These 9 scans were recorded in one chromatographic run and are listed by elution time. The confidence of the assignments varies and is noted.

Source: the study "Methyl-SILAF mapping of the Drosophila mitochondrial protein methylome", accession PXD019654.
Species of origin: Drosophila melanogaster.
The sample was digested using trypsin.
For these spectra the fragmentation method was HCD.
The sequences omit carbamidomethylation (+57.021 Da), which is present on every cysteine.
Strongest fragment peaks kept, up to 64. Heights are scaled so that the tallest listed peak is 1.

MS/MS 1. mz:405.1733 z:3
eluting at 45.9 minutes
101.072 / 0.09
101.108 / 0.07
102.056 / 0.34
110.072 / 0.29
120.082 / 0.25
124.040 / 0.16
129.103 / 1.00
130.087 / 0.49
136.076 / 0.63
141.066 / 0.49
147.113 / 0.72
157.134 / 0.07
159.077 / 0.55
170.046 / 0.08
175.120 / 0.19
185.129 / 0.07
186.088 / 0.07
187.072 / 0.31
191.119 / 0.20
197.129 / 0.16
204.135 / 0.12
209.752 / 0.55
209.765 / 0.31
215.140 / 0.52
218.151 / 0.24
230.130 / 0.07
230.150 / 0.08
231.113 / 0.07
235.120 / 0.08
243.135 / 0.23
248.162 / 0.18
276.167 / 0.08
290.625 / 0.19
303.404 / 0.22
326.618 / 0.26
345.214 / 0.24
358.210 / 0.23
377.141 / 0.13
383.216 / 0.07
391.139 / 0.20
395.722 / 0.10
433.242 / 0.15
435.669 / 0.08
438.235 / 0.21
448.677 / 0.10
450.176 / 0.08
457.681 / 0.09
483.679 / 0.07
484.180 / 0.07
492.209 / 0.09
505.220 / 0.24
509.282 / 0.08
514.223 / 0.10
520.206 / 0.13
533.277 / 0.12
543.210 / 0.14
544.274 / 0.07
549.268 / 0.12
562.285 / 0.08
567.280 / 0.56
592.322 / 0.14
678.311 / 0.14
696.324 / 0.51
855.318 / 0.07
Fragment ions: 147.11: y1; 248.16: y2; 433.24: y4; 562.29: y5; 457.68: y8^2; 514.22: y9^2; 187.07: b2; 129.10: y1-H2O; 130.09: y1-NH3; 230.15: y2-H2O; 544.27: y5-H2O; 448.68: y8-H2O^2; 505.22: y9-H2O^2; 159.08: a2; 101.07: immonium Q; 101.11: immonium K; 102.06: immonium E
Putative peptide: GELAQDEANTK with a calcium ion in place of two protons (+37.947 Da); the site is not settled (90%)

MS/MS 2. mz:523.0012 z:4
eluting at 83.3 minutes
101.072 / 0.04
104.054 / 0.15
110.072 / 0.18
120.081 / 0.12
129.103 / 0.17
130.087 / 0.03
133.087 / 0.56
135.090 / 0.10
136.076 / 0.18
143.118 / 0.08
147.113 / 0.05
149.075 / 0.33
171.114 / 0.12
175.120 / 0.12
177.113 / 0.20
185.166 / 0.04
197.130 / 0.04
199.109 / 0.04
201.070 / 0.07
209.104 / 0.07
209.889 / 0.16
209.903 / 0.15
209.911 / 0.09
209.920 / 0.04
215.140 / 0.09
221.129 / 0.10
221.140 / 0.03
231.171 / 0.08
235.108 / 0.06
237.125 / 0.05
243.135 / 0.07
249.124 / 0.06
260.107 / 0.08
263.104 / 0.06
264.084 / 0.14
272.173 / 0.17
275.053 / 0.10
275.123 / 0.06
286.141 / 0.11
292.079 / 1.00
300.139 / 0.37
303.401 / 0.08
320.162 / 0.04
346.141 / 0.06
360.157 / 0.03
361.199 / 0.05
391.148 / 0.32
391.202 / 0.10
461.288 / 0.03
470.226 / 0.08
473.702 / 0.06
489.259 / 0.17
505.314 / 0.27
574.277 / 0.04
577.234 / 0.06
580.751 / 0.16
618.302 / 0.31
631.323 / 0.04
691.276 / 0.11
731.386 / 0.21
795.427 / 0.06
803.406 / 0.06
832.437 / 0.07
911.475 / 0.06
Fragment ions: 175.12: y1; 361.20: y2; 489.26: y3; 618.30: y4; 731.39: y5; 832.44: y6; 209.10: b2; 577.23: b5; 691.28: b6; 346.14: b6^2; 473.70: b9^2; 580.75: b11^2; 911.48: y7-H2O; 470.23: internal PTGVD; 101.07: immonium Q; 110.07: immonium H
Putative peptide: HACAHNPTGVDPTLEQWR (99%)

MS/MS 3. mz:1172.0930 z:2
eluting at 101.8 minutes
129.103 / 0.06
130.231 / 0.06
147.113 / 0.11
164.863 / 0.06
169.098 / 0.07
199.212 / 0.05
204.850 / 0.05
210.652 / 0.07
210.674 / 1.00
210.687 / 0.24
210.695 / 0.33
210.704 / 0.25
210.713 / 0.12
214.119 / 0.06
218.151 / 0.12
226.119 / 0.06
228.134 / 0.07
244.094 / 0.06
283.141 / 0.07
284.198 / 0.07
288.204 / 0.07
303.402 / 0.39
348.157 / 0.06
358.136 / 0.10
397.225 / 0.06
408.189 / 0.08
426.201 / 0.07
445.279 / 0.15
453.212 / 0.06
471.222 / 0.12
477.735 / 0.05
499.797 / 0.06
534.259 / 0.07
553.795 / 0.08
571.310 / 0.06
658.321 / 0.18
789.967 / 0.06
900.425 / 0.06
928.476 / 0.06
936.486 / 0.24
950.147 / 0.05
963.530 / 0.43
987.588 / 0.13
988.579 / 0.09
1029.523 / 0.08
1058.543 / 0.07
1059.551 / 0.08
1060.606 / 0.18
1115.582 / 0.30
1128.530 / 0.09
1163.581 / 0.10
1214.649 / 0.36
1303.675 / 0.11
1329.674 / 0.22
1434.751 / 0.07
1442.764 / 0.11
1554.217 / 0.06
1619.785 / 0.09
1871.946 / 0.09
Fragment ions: 147.11: y1; 218.15: y2; 445.28: y4; 1115.58: y11; 1214.65: y12; 1329.67: y13; 1442.76: y14; 1871.95: y18; 936.49: y18^2; 1029.52: y20^2; 228.13: b2; 471.22: b5; 900.43: b9; 1128.53: b11; 129.10: y1-H2O; 453.21: b5-H2O; 214.12: internal VGG; 244.09: internal GGE; 283.14: internal PAN; 358.14: internal NGGE; 658.32: internal PANFLD
Putative peptide: LNGGEPANFLDVGGGVREDQVAK via the M+1 peak (99%)

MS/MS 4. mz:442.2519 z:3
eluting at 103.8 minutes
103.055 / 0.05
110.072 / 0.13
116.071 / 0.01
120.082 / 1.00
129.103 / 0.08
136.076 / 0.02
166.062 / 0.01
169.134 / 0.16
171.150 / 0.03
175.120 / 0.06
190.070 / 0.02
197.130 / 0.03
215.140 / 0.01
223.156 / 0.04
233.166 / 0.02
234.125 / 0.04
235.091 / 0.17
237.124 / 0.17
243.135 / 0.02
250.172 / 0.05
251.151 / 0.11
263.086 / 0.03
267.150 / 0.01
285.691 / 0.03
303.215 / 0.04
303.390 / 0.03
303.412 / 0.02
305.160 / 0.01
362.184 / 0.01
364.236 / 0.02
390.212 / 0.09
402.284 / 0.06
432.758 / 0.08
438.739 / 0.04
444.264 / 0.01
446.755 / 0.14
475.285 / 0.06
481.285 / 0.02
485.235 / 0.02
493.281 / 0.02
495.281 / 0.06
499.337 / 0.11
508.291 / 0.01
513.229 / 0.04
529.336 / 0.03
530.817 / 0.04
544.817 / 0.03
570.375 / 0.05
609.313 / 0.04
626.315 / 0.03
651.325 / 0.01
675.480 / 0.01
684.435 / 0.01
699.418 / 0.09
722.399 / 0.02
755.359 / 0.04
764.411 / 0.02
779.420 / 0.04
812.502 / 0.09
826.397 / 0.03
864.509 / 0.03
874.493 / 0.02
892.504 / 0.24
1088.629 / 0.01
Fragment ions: 237.12: y2; 609.31: b6; 305.16: b6^2; 722.40: b7; 779.42: b8; 390.21: b8^2; 892.50: b9; 446.76: b9^2; 495.28: b10^2; 1088.63: b11; 544.82: b11^2; 874.49: b9-H2O; 864.51: a9; 169.13: internal PV-CO; 197.13: internal PV; 223.16: internal HL-CO; 251.15: internal HL; 110.07: immonium H; 120.08: immonium F
Putative peptide: KGGTQHLGLPVFA (99%)

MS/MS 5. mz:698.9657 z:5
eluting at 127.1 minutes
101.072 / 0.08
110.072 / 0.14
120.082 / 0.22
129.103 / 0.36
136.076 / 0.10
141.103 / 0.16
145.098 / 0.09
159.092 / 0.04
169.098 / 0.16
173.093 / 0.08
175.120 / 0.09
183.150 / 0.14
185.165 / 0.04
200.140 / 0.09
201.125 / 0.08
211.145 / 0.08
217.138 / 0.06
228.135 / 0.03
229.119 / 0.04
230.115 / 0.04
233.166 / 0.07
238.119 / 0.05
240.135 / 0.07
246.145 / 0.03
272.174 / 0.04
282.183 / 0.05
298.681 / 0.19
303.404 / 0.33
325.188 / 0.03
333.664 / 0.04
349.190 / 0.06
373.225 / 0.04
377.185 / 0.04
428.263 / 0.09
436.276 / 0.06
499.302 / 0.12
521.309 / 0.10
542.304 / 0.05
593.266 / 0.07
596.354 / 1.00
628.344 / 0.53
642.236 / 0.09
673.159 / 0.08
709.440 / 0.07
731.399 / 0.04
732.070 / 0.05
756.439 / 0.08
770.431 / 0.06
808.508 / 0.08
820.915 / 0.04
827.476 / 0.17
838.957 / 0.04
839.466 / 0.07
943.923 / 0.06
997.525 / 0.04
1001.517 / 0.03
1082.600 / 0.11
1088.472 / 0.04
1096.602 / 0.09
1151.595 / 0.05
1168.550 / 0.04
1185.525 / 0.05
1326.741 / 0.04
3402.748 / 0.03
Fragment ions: 175.12: y1; 628.34: y5; 756.44: y6; 827.48: y7; 521.31: y9^2; 1326.74: y12; 770.43: y14^2; 838.96: y15^2; 1096.60: y20^2; 731.40: y20^3; 211.15: b2; 282.18: b3; 183.15: a2; 240.14: internal PAA; 101.07: immonium Q; 110.07: immonium H; 120.08: immonium F; 839.47: y15^2 M+1
Putative peptide: LPAATSTHEDFQPGTLFHNVLGDTIAKPEQVR via the M+1 peak (90%)

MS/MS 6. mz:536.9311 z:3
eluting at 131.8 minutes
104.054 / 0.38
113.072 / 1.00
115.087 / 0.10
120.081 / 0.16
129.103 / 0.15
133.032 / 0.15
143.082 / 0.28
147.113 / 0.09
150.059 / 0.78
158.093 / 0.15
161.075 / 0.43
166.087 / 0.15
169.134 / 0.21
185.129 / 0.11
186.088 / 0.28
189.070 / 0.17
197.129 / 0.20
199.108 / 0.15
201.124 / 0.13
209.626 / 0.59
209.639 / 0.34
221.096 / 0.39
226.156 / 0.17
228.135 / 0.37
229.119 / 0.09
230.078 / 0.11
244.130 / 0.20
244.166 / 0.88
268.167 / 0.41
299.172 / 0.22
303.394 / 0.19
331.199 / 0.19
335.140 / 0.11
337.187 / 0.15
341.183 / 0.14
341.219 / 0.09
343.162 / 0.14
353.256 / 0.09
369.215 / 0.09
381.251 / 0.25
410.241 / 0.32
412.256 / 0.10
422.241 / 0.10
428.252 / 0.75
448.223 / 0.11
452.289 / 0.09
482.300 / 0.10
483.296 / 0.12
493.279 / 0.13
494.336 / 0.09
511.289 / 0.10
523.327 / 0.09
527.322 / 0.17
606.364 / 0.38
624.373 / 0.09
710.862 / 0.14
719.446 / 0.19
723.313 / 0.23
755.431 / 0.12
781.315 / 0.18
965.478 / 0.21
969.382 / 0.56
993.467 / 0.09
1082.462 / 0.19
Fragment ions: no assignments
Putative peptide: none found

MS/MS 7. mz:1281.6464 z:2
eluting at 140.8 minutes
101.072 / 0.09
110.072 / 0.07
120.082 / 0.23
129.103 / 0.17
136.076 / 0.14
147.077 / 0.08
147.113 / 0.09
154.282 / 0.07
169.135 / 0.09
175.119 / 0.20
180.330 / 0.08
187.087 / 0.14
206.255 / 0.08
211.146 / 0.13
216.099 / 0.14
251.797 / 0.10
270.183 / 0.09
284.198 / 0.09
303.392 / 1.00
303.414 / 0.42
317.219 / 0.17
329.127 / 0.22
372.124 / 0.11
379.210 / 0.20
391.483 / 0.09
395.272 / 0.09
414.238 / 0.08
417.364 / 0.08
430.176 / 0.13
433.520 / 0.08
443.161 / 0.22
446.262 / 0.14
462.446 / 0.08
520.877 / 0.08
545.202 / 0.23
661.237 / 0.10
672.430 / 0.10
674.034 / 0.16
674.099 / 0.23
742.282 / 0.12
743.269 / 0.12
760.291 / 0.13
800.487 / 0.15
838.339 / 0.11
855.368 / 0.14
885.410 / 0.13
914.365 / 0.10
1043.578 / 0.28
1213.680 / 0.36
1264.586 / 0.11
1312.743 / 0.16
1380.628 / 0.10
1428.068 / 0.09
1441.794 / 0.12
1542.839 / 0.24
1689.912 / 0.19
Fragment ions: 147.11: y1; 317.22: y3; 446.26: y4; 672.43: y6; 800.49: y7; 1043.58: y9; 1213.68: y11; 1312.74: y12; 1441.79: y13; 1542.84: y14; 1689.91: y15; 329.13: b2; 430.18: b3; 545.20: b4; 760.29: b6; 129.10: y1-H2O; 742.28: b6-H2O; 743.27: b6-NH3; 855.37: b7-H2O; 187.09: a1; 270.18: internal VAV; 101.07: immonium Q; 120.08: immonium F
Putative peptide: (fo)-WNTDNTLFTEVAVQDQLLEGLK (90%)

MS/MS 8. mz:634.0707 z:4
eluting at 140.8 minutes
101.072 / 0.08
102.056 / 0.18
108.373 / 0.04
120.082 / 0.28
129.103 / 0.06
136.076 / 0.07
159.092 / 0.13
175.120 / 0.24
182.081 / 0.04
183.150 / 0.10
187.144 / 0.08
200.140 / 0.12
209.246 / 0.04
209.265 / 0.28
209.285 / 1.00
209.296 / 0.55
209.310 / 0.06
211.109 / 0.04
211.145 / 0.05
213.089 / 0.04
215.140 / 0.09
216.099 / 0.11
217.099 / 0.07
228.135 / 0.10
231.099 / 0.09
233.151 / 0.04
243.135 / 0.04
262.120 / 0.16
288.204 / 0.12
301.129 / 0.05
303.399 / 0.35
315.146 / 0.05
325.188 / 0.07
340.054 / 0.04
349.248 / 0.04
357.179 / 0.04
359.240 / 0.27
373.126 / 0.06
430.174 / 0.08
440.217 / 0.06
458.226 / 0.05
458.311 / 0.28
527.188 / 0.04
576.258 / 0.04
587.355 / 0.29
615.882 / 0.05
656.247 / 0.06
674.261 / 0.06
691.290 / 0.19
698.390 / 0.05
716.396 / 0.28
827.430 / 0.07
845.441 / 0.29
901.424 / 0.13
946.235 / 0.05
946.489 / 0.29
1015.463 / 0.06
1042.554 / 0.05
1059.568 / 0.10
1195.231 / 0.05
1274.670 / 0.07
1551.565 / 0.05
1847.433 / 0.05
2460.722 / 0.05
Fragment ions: 175.12: y1; 288.20: y2; 359.24: y3; 458.31: y4; 587.36: y5; 716.40: y6; 845.44: y7; 946.49: y8; 1059.57: y9; 1274.67: y11; 262.12: b2; 576.26: b4; 691.29: b5; 901.42: b7; 1015.46: b8; 698.39: y6-H2O; 827.43: y7-H2O; 1042.55: y9-NH3; 674.26: b5-NH3; 183.15: internal PL-CO; 187.14: internal LT-CO; 200.14: internal LN-CO; 211.15: internal PL; 213.09: internal DP; 215.14: internal LT; 216.10: internal SQ; 228.14: internal LN; 231.10: internal TE; 243.14: internal LE; 301.13: internal NW; 315.15: internal WQ; 325.19: internal PLN; 357.18: internal NLE; 430.17: internal WQD; 440.22: internal DPLN; 458.23: internal LESQ; 101.07: immonium Q; 102.06: immonium E; 120.08: immonium F; 159.09: immonium W
Putative peptide: FNWQDPLNLESQLTEEEVAIR via the M+2 peak (99%)

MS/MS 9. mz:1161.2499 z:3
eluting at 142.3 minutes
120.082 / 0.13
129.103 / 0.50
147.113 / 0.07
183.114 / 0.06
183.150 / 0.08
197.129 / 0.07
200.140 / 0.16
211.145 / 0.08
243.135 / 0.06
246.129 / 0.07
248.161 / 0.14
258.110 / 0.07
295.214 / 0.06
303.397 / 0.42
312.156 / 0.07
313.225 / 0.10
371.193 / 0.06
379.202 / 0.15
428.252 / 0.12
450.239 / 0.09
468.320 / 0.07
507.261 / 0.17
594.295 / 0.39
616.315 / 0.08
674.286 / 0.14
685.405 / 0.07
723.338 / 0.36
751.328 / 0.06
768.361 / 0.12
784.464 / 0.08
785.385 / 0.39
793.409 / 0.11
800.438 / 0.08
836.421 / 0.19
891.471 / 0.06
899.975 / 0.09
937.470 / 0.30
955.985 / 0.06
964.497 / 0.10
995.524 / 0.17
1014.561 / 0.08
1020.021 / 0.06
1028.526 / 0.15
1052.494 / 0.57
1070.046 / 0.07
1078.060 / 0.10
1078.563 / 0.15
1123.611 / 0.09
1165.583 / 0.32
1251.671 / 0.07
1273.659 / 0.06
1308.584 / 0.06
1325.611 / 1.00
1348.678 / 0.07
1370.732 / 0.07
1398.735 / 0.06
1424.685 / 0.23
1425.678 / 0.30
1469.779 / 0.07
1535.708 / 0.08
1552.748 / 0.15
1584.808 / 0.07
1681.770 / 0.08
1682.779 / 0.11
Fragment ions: 147.11: y1; 248.16: y2; 379.20: y3; 450.24: y4; 507.26: y5; 594.30: y6; 723.34: y7; 836.42: y8; 937.47: y9; 1052.49: y10; 1165.58: y11; 1325.61: y12; 1424.69: y13; 1552.75: y14; 1681.77: y15; 200.14: b2; 313.23: b3; 428.25: b4; 785.39: b7; 995.52: b9; 1123.61: b10; 1251.67: b11; 1398.74: b12; 1469.78: b13; 1584.81: b14; 899.98: b16^2; 964.50: b17^2; 1028.53: b18^2; 1078.06: b19^2; 129.10: y1-H2O; 1308.58: y12-NH3; 1535.71: y14-NH3; 183.11: b2-NH3; 295.21: b3-H2O; 768.36: b7-NH3; 955.99: b17-NH3^2; 1020.02: b18-NH3^2; 183.15: internal PL-CO; 211.15: internal PL; 243.14: internal LE; 258.11: internal EQ; 371.19: internal LEQ; 685.41: internal PLKQFA; 120.08: immonium F; 1078.56: b19^2 M+1; 1425.68: y13 M+1; 1682.78: y15 M+1
Putative peptide: AKLDNNEPLKQFADTLEQVCIDTIESGAMTK via the M+2 peak (99%)